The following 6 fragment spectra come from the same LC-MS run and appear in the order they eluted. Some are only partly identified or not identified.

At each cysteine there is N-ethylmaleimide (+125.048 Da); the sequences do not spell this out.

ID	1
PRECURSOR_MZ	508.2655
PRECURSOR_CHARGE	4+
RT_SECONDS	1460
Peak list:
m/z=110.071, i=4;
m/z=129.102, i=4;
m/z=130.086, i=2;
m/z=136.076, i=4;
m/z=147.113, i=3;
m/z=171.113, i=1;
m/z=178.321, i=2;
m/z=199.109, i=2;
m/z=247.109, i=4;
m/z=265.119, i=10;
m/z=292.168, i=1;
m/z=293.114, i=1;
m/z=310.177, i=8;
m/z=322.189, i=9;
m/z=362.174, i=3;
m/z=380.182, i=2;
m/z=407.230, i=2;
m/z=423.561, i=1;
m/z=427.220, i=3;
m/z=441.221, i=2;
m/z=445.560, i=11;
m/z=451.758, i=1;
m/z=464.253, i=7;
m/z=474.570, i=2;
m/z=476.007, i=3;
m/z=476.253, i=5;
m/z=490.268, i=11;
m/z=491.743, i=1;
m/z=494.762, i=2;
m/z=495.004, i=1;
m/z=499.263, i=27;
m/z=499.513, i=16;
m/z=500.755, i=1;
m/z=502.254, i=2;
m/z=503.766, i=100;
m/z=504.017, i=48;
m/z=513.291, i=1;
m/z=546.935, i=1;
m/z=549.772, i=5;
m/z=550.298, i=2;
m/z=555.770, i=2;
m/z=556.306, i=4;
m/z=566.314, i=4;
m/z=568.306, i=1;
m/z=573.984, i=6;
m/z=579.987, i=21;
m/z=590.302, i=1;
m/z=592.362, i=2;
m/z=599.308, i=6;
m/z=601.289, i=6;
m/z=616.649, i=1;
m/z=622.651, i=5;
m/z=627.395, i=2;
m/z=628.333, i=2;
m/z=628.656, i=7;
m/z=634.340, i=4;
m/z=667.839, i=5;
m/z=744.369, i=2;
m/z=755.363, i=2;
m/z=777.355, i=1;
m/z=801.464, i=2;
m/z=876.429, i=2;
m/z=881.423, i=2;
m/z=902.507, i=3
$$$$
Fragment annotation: y1 +K (147.11), y5 (627.40), y7 +SS (801.46), y8 +T (902.51), y8²⁺ (451.76), y10²⁺ +TQ (566.31), y11³⁺ +H (423.56), y13³⁺ +RI (513.29), y14³⁺ +E (556.31), y15³⁺ +A (579.99), y16³⁺ +Y (634.34), y16⁴⁺ (476.01), b2 +EY (293.11), b8²⁺ (500.76), b16³⁺ (628.66), y1-H2O (129.10), y1-NH3 (130.09), b6-H2O (744.37), b7-H2O (881.42), b7-H2O²⁺ (441.22), b8-H2O²⁺ (491.74), b9-H2O²⁺ (555.77), a2 (265.12), p-H2O⁴⁺ (503.77), p-NH3⁴⁺ (504.02), immonium H (110.07), immonium Y (136.08), y16⁴⁺ iso1 (476.25)
Ranked matches: {"EYAERIHTQTSSPRLNK": 0.98}
Share of listed intensity explained: 60%
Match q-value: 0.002

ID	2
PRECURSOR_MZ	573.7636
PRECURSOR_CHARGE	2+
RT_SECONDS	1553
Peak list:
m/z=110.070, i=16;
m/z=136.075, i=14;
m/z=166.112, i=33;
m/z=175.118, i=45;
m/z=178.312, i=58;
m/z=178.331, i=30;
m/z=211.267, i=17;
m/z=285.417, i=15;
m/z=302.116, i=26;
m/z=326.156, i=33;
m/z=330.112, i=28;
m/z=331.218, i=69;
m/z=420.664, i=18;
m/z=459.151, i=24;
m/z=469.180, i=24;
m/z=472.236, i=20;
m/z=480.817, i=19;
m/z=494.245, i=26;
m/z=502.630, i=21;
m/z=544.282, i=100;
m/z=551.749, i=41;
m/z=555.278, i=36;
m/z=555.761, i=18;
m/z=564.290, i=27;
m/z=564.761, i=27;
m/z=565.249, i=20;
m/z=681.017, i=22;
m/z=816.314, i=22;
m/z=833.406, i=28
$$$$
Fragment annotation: y1 +R (175.12), y2 +R (331.22), b2 +TC (330.11), b3 +E (459.15), b6 +ELD (816.31), a2 (302.12), p-H2O²⁺ (564.76), p-NH3²⁺ (565.25)
Ranked matches: {"TCEELDRR": 0.50, "another sequence or form": 0.50}

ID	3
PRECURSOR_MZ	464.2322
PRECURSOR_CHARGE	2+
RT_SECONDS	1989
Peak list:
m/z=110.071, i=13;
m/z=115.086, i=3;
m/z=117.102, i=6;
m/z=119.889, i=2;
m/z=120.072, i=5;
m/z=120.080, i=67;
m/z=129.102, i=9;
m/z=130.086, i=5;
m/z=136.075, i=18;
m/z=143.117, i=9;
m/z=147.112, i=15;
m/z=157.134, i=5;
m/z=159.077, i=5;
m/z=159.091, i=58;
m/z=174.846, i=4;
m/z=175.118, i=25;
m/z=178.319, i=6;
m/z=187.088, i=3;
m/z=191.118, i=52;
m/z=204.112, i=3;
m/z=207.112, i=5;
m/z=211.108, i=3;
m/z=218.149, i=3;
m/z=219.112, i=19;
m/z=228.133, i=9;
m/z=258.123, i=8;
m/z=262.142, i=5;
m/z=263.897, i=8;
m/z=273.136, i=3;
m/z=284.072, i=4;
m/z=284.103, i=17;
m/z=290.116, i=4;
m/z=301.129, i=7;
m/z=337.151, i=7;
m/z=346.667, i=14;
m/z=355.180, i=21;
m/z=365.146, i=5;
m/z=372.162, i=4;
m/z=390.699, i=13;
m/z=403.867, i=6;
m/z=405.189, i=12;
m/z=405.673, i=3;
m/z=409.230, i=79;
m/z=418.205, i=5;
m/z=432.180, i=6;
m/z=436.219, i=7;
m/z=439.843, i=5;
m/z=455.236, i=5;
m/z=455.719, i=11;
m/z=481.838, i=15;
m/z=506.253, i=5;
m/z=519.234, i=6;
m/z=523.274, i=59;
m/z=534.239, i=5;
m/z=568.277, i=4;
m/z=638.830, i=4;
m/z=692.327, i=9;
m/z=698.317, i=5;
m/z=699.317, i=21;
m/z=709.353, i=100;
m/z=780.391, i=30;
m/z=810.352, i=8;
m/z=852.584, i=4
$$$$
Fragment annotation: y1 +R (175.12), y3 +PH (409.23), y4 +N (523.27), y4²⁺ (262.14), y5 +W (709.35), y5²⁺ (355.18), y6 +A (780.39), y6²⁺ (390.70), b2 +FA (219.11), b3 +W (405.19), b4 +N (519.23), y4-NH3 (506.25), y5-NH3 (692.33), y5-NH3²⁺ (346.67), a2 (191.12), p-NH3²⁺ (455.72), internal AW (258.12), internal WN-CO (273.14), internal WN (301.13), immonium H (110.07), immonium F (120.08), immonium W (159.09)
Ranked matches: {"FAWNPHR": 0.75, "another sequence or form": 0.25}

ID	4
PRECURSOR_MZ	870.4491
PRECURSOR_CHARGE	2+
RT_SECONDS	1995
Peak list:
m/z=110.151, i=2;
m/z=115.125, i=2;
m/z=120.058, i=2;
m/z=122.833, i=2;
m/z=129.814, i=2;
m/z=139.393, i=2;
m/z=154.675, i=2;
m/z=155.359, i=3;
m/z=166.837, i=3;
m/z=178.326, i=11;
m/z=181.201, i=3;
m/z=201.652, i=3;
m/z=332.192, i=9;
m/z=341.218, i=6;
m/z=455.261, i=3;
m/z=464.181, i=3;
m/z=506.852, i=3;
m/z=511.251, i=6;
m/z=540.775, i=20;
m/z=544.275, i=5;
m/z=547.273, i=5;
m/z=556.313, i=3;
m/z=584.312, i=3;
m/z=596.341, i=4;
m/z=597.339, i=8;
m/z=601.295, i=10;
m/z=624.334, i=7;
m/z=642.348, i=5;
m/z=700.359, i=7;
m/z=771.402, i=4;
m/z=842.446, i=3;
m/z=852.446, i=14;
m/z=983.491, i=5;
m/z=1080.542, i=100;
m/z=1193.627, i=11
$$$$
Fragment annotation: y5 (584.31), y9 (983.49), y10 +P (1080.54), y10²⁺ (540.78), y11 +L (1193.63), b6 (547.27), b7-H2O (642.35)
Ranked matches: {"LASSSTLPPSSQPQSPR": 0.90}
Share of listed intensity explained: 53%
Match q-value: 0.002

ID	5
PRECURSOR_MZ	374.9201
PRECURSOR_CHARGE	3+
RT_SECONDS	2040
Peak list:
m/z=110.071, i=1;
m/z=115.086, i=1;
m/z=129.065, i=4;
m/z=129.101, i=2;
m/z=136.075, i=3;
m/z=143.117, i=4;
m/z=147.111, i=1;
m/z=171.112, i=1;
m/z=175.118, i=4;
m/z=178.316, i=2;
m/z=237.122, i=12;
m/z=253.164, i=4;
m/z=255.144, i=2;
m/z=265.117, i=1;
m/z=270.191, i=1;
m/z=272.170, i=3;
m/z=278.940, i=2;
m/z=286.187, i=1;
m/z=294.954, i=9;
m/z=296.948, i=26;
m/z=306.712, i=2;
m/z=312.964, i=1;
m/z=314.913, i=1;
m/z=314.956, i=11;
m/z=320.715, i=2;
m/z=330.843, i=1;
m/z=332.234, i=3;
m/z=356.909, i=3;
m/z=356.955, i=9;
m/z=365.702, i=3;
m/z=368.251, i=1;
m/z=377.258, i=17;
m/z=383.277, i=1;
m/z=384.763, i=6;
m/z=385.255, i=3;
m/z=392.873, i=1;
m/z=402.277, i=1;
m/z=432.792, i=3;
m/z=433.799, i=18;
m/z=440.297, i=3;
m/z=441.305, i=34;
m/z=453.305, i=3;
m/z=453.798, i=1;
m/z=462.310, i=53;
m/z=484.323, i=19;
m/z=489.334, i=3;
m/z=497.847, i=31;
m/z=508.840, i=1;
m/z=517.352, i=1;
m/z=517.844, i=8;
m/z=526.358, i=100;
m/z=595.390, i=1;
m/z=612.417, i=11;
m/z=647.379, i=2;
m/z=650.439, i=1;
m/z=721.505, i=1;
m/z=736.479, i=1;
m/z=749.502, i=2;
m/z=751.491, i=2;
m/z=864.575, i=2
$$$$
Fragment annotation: y1 +K (147.11), y3 +VR (402.28), y5 +PL (612.42), y5²⁺ (306.71), y6²⁺ +R (384.76), y7²⁺ +L (441.31), y8²⁺ +L (497.85), y8³⁺ (332.23), y9²⁺ +G (526.36), b2 +AG (129.07), y1-H2O (129.10), y2-NH3 (286.19), y3-NH3 (385.26), y5-NH3 (595.39), y6-NH3 (751.49), y7-NH3 (864.58), y7-NH3²⁺ (432.79), y8-NH3²⁺ (489.33), y9-NH3²⁺ (517.84), internal GL-CO (143.12), internal GL (171.11), internal LR (270.19), internal LLR (383.28), internal GLLR (440.30)
Ranked matches: {"AGLLRPLVRK": 0.99}
Share of listed intensity explained: 51%
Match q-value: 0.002

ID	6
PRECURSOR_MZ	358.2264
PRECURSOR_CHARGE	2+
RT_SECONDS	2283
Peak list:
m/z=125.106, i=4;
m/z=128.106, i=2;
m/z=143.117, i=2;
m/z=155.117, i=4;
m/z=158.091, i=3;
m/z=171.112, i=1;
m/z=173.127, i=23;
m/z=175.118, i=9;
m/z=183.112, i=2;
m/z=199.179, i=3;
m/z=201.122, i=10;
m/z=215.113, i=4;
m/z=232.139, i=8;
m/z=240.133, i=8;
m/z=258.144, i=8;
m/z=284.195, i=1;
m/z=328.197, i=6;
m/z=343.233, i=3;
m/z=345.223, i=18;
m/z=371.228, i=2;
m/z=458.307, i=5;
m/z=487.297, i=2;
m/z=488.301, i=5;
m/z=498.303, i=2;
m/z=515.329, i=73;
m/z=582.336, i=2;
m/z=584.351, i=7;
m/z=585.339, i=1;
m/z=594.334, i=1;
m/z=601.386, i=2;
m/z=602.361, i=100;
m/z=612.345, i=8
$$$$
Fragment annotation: y1 +R (175.12), y2 +G (232.14), y3 +I (345.22), y4 +L (458.31), y5 +G (515.33), y6 +S (602.36), b2 +LS (201.12), b3 +G (258.14), b4 +L (371.23), y1-NH3 (158.09), y2-NH3 (215.11), y3-NH3 (328.20), y5-NH3 (498.30), y6-H2O (584.35), y6-NH3 (585.34), b2-H2O (183.11), b3-H2O (240.13), a2 (173.13), a4 (343.23), internal GL-CO (143.12), internal GL (171.11), internal GLI (284.20)
Ranked matches: {"LSGLIGR": 0.75, "LSGLLGR": 0.20}
Mass alone cannot separate the I and L versions.

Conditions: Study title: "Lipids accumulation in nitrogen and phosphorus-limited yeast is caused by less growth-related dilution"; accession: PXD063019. The study covers Yarrowia lipolytica and Rhodotorula toruloides. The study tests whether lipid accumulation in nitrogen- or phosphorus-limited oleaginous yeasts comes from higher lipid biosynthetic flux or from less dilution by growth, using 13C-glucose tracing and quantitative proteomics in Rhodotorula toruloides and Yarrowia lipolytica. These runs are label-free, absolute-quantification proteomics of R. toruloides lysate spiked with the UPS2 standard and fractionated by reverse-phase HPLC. Experimental condition: strain: IFO0880; material: cells; method: label-free data-dependent acquisition, Orbitrap Fusion Lumos. The digesting enzyme was trypsin. Fragmentation was done with HCD.